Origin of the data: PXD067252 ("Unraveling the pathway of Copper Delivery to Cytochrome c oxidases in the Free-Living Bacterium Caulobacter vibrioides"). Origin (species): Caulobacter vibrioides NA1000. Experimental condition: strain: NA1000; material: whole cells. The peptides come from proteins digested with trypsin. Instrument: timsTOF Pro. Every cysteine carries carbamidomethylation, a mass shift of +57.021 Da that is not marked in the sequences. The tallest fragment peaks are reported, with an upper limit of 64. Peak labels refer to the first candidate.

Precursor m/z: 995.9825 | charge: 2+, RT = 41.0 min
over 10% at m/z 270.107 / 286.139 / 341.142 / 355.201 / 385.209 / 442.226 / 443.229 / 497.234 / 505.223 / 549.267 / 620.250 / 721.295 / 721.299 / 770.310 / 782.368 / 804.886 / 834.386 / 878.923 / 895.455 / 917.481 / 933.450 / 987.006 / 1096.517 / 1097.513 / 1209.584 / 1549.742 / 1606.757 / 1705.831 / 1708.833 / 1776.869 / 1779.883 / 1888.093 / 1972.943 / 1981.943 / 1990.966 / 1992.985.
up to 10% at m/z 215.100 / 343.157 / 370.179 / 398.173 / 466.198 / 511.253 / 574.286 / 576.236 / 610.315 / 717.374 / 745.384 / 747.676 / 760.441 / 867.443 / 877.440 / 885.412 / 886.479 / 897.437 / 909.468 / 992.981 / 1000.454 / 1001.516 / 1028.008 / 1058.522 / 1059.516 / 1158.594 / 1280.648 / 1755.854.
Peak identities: 505.223: y5, 620.250: y6, 721.299: y7, 834.386: y8, 933.450: y9, 1096.517: y10, 1209.584: y11, 1280.648: y12, 1549.742: y15, 1606.757: y16, 1705.831: y17, 1776.869: y18, 215.100: b2, 286.139: b3, 385.209: b4, 442.226: b5, 782.368: b9, 895.455: b10, 1058.522: b11, 877.440: b10-H2O, 1990.966: parent, 270.107: internal-GPD, 1097.513: y10 isotope
Peptide call: DVAVGPDGAIYVLTDEGDGK
Confidence: confident
Chemical formula: C86H135N21O33; Precursor error: -1.3 ppm; Explained intensity: 62%; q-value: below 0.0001; Source protein: Glucose / sorbosone dehydrogenase (CCNA_01575, A0A0H3C7S1); Protein positions: 381-400; Protein's organism: Caulobacter vibrioides; Observed mass: 1989.950 Da